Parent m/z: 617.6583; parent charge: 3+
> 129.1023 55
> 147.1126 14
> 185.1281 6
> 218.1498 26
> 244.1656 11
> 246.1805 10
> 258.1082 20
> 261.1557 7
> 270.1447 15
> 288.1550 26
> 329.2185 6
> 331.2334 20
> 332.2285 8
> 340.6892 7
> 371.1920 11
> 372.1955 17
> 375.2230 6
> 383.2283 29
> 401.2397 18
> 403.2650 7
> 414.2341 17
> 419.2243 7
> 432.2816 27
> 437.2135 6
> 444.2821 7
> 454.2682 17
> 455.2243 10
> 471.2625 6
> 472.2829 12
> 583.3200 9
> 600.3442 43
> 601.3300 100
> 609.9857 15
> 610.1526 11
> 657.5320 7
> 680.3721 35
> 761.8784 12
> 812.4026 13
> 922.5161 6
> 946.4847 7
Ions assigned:
  129.1023 y1-H2O
  147.1126 y1
  329.2185 b3
  340.6892 y6^2
  375.2230 y3
  583.3200 y5
  680.3721 y6
  761.8784 y13^2
  812.4026 y14^2
  922.5161 y7
Proposed sequence: KVTPSASEEK[GG]PAHVEK
Conf.: 0.90
Molecular formula: C79H131N23O28; Precursor error: -0.2 ppm; Intensity explained: 24%; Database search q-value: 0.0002; Source protein: Histone acetyltransferase SAGA, TRRAP/TRA1 component, PI-3 kinase superfamily (A0A0F7SLU9); Location: 3801-3816

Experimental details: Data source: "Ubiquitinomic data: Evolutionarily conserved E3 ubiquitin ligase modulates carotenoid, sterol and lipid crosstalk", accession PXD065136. The material is from Phaffia rhodozyma. Sample details: strain: CBS 6938; material: cells; time: 12 h culture; extract: K-ε-GG ubiquitin remnant peptide enrichment. Proteins were proteolysed with trypsin. Fragmentation: HCD; instrument: Q Exactive HF-X.